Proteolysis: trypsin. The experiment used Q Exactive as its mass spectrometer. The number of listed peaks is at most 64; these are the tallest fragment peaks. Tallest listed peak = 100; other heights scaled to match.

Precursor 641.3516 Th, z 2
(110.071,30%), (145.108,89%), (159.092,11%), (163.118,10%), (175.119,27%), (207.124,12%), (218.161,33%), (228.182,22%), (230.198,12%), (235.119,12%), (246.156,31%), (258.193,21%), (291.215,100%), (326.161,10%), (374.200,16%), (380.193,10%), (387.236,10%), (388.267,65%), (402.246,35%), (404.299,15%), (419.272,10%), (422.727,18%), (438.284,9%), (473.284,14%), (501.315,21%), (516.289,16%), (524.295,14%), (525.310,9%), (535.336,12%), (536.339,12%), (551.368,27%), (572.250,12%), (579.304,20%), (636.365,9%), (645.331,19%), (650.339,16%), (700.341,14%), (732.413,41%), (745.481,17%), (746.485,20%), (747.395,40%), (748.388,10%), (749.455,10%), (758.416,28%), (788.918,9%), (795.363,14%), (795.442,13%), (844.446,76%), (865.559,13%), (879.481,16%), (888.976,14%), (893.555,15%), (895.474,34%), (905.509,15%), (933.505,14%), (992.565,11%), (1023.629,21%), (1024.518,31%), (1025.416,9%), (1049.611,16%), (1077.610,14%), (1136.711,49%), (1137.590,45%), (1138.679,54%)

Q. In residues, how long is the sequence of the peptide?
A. 9 residues.

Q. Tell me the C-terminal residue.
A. R (arginine).

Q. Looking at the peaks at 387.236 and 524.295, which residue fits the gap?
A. Observed difference: 137.059. Matching residue: histidine (H). Residue mass: 137.059.

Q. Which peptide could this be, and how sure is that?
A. [iTRAQ4plex]-LEHLENQVR (99%)

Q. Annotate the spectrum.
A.
intact tag	145.108
y3	402.246
y7	895.474
y8	1024.518
Imm-H	110.071
y6	758.416
y1	175.119
b1	258.193
y5	645.331
y4	516.289
b3	524.295
a1	230.198
b2	387.236